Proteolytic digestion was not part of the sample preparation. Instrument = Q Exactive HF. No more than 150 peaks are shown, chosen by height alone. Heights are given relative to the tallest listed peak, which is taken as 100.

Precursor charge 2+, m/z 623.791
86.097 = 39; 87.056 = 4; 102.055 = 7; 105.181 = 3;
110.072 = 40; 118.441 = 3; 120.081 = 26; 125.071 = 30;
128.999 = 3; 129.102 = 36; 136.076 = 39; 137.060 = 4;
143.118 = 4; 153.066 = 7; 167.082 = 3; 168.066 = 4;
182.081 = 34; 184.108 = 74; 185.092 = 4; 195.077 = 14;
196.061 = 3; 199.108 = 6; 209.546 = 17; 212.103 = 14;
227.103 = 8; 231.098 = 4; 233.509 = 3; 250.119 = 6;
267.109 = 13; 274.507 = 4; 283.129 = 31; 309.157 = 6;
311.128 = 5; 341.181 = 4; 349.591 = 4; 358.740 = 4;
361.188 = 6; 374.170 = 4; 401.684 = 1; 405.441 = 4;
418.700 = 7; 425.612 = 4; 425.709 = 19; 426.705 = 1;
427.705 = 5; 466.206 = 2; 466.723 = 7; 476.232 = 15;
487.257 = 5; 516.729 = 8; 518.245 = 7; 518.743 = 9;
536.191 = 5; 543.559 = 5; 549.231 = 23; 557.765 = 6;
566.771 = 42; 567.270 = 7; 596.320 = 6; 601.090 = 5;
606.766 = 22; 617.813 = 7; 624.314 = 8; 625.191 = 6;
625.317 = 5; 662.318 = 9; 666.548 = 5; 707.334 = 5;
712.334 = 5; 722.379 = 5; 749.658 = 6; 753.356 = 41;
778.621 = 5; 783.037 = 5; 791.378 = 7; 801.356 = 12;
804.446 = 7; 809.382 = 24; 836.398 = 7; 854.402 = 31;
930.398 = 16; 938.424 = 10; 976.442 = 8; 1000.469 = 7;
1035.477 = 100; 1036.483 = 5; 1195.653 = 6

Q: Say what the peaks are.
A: 86.10 immonium L/I; 87.06 a1; 102.06 immonium E; 110.07 immonium H; 120.08 immonium F; 136.08 immonium Y; 182.08 y1; 184.11 a2; 195.08 b2-NH3; 199.11 int PE-CO; 212.10 b2; 227.10 int PE; 231.10 int ET; 267.11 int HE; 283.13 y2; 309.16 b3; 374.17 int PEF; 487.26 int PEFL; 518.25 y8++; 549.23 y4; 557.77 y9-H2O++; 566.77 y9++; 567.27 y9++ 13C; 624.31 int PEFLH; 625.32 int PEFLH 13C; 662.32 y5; 753.36 int PEFLHE; 791.38 y6-H2O; 809.38 y6; 938.42 y7; 1035.48 y8; 1036.48 y8 13C

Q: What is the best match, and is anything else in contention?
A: NPPEFLHETY (high, 99%)

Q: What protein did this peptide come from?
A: Cadherin-11 (CDH11, P55287), residues 155 to 164.